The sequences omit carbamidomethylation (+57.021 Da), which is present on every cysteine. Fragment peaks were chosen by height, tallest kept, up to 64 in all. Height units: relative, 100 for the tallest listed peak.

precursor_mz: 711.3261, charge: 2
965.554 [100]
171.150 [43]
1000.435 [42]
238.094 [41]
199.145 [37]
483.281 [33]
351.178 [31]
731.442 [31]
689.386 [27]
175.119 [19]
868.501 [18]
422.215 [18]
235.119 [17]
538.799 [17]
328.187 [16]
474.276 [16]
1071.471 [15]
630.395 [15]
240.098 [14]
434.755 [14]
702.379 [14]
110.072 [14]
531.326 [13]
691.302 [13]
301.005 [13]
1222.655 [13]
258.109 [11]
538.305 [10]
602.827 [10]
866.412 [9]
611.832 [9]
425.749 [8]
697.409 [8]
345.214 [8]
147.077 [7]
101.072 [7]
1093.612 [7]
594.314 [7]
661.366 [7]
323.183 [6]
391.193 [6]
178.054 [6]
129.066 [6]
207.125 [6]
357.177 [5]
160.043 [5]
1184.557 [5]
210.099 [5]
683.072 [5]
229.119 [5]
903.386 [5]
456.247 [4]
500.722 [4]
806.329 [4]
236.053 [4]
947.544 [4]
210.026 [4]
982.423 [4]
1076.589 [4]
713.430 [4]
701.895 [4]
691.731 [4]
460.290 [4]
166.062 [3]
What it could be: {"(+43.01)-GHLAPPDGQDSER": "highly likely"}
Chemical formula: C57H88N20O23; Calculated mass: 1420.6331 Da; Share of listed intensity explained: 28%; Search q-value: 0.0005; Organism: Candidatus Nitrospira; Measured neutral mass: 1420.638 Da
Fragment matches: y1 at 175.119; y3 at 391.193; y6 at 691.302; y7 at 806.329; y8 at 903.386; y9 at 1000.435; y9²⁺ at 500.722; y10 at 1071.471; y11 at 1184.557; b2 at 238.094; b3 at 351.178; b4 at 422.215; y9-H2O at 982.423; b7-H2O²⁺ at 357.177; a2 at 210.099; a3 at 323.183; immonium Q at 101.072; immonium H at 110.072

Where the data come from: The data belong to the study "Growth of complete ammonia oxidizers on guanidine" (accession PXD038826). Taxon: Candidatus Nitrospira inopinata. enzyme=trypsin. Instrument = Q Exactive HF; fragmentation = HCD.